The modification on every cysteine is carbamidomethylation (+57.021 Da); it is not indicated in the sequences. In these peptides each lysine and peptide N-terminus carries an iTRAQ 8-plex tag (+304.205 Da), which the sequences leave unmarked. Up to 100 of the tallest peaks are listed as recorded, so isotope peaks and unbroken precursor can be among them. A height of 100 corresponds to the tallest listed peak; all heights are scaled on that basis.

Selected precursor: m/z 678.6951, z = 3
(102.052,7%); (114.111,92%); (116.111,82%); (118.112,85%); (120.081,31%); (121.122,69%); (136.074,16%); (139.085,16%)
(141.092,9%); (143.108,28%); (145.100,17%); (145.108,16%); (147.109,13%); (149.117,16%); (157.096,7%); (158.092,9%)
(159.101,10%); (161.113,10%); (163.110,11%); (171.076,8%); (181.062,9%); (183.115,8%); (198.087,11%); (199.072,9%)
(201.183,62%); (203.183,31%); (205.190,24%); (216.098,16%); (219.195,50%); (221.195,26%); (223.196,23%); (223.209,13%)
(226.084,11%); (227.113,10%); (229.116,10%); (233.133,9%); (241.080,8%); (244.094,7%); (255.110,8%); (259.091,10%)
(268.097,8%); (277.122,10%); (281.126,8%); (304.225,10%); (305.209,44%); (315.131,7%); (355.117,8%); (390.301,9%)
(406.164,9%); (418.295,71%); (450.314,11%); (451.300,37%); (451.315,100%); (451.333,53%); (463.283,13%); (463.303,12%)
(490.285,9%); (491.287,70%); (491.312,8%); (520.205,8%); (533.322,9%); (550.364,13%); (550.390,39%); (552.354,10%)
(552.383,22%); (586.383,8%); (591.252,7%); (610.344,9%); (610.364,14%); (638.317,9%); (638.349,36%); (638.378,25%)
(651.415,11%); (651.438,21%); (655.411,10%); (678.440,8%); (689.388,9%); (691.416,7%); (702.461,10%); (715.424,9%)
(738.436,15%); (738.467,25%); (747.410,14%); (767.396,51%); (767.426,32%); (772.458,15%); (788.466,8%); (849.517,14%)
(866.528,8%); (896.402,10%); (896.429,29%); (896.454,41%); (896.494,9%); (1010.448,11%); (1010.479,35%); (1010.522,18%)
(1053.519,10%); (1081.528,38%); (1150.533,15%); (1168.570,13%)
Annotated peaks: 451.315 is y1, 550.390 is y2, 651.438 is y3, 738.467 is y4, 866.528 is y5, 491.287 is b1, 638.349 is b2, 767.396 is b3, 896.454 is b4, 1010.479 is b5, 1081.528 is b6, 1168.570 is b7, 849.517 is y5-NH3, 1150.533 is b7-H2O, 463.303 is a1, 610.364 is a2, 315.131 is int(ENA), 406.164 is int(FEE), 520.205 is int(FEEN), 114.111 is tag reporter, 116.111 is tag reporter, 118.112 is tag reporter, 121.122 is tag reporter
Top hit: WFEENASQSTVK
Est. probability: 99%
Molecular formula: C77[13C]14H140N22[15N]2O28; Calculated monoisotopic mass: 2033.0679 Da; Mass error: -2.2 ppm; Share of listed intensity explained: 42%; Bond coverage: 11 of 11; Source protein: DZF domain-containing protein (ILF2, A0ABI7WRK6); Taxon: Felis catus; Measured neutral mass: 2033.063 Da

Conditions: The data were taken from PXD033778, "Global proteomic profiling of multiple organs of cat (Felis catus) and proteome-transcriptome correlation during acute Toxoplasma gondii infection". Source organism: Felis catus. Sample conditions: time: 7 days post-infection. Digestion: trypsin. Measurements were performed with TripleTOF 5600 as the instrument.